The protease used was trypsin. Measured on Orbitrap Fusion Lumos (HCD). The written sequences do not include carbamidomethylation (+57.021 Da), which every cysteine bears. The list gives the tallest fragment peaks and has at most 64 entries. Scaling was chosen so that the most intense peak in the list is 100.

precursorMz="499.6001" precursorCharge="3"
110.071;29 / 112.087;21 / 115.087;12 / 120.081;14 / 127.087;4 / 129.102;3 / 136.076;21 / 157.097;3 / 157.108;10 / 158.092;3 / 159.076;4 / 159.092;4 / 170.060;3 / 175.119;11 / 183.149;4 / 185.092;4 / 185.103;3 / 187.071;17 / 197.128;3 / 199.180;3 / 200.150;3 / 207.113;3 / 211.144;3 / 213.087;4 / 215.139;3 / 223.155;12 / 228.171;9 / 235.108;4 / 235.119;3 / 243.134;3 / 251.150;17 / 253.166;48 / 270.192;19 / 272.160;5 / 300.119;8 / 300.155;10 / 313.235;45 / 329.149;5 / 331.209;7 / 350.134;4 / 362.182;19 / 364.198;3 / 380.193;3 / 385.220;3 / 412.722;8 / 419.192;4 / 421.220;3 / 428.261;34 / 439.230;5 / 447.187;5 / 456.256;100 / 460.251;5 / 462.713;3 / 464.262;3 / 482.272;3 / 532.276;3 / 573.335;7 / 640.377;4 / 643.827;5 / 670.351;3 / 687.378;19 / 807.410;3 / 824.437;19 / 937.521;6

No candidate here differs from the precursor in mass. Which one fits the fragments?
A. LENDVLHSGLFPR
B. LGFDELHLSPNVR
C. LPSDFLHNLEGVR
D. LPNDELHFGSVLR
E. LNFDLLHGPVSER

Best fit: C
b and y ions that find a matching peak: 2 for A, 1 for B, 10 for C, 3 for D and 1 for E.

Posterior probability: 99%
Fragment ions:
  110.071 immonium H
  112.087 immonium R-NH3
  120.081 immonium F
  157.108 y1-H2O
  158.092 y1-NH3
  175.119 y1
  183.149 a2
  211.144 b2
  300.119 internal-PSD
  300.155 internal-LEG
  331.209 y3
  350.134 internal-SDF
  412.722 y7++
  447.187 internal-PSDF
  460.251 y4
  573.335 y5
  643.827 y11++
  670.351 y6-NH3
  687.378 y6
  807.410 y7-NH3
  824.437 y7
  937.521 y8